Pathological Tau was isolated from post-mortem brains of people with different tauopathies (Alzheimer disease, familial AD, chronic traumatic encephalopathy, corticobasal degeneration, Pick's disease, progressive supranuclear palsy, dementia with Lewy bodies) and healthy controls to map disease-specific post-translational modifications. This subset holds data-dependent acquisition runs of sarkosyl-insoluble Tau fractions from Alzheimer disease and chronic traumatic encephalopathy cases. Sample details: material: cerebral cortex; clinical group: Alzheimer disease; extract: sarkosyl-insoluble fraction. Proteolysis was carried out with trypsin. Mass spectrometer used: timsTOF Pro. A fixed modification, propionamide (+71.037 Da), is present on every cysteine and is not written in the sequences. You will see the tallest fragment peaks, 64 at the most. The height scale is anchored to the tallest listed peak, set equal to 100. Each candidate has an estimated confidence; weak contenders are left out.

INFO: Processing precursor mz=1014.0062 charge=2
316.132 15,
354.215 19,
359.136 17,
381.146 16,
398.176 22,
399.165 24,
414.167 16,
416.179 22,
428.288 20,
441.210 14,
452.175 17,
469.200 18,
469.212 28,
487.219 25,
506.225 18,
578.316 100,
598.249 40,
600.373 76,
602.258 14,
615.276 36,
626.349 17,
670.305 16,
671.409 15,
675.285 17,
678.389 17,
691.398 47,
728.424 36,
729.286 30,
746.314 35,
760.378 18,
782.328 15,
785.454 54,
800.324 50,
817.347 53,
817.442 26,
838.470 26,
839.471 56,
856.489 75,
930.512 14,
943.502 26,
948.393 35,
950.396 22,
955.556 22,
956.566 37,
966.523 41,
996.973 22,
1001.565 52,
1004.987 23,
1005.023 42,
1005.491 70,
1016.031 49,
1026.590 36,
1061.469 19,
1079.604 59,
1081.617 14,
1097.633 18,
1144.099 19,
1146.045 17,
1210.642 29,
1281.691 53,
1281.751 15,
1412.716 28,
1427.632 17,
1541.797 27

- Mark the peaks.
  578.316	y6
691.398	y7
838.470	y8
966.523	y9
1079.604	y10
1210.642	y11
1281.691	y12
1412.716	y13
416.179	b4
487.219	b5
615.276	b6
746.314	b7
817.347	b8
948.393	b9
1061.469	b10
469.200	b5-H2O
598.249	b6-NH3
729.286	b7-NH3
800.324	b8-NH3
1004.987	precursor-H2O²⁺
1005.491	precursor-NH3²⁺

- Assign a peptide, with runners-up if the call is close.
  QDATAQMAMLQFISSGLSK
Estimated probability: 0.98